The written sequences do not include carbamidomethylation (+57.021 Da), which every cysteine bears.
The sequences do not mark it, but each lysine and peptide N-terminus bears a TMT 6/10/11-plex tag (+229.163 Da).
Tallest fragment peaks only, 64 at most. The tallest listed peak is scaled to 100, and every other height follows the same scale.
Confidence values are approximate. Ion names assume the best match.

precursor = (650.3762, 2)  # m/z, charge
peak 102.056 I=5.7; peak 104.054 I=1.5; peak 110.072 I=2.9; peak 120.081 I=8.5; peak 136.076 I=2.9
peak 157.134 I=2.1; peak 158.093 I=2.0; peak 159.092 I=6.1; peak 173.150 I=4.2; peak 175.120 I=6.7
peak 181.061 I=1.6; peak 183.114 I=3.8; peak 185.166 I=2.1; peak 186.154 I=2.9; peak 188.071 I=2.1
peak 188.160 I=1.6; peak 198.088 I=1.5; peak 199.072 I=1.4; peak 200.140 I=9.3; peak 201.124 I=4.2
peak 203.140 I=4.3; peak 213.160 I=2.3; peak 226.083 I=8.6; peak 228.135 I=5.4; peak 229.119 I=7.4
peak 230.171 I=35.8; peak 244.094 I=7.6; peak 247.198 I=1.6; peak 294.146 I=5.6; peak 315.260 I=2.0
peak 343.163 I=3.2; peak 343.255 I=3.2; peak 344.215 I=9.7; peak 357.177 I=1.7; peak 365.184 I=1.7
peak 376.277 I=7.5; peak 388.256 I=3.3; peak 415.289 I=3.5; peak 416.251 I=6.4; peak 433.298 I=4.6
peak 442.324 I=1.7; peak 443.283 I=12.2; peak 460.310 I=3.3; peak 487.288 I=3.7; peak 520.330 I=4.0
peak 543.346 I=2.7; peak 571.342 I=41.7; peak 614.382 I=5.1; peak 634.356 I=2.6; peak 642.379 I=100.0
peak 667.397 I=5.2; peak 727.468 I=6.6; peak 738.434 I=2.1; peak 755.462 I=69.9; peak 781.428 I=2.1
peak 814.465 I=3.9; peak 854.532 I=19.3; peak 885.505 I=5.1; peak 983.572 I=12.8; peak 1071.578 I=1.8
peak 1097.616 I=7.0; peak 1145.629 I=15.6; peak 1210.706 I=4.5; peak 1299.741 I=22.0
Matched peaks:
m/z 102.056: imm(E)
m/z 185.166: LV-CO internal
m/z 200.140: VQ-CO internal
m/z 201.124: VE-CO internal
m/z 203.140: y2+
m/z 213.160: LV internal
m/z 226.083: EN-H2O internal
m/z 228.135: VQ internal
m/z 229.119: VE internal
m/z 230.171: intact tag
m/z 244.094: EN internal
m/z 343.163: VEN internal
m/z 344.215: b1+
m/z 357.177: ENL internal
m/z 415.289: a2+
m/z 443.283: b2+
m/z 543.346: a3+
m/z 571.342: b3+
m/z 614.382: a4+
m/z 642.379: b4+
m/z 727.468: a5+
m/z 738.434: b5-NH3+
m/z 755.462: b5+
m/z 854.532: b6+
m/z 983.572: b7+
m/z 1097.616: b8+
m/z 1210.706: b9+
What it could be: {"NVQALVENLA": "99%"}
PTMs: only the fixed ones; Formula: C54[13C]4H99N14[15N]O18; Calculated monoisotopic mass: 1298.7397 Da; Precursor error: -1.4 ppm; Organism: Cupriavidus necator; Neutral mass: 1298.738 Da; Termini: one end was not made by the enzyme; Residues whose order the peaks leave open: none

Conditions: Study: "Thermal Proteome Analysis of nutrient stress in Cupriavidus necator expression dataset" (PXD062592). Organism(s): Cupriavidus necator H16. Cleaved with trypsin. The experiment used Q Exactive as its mass spectrometer. Processing: isotope clusters collapsed and converted to charge 1; other peaks left as measured.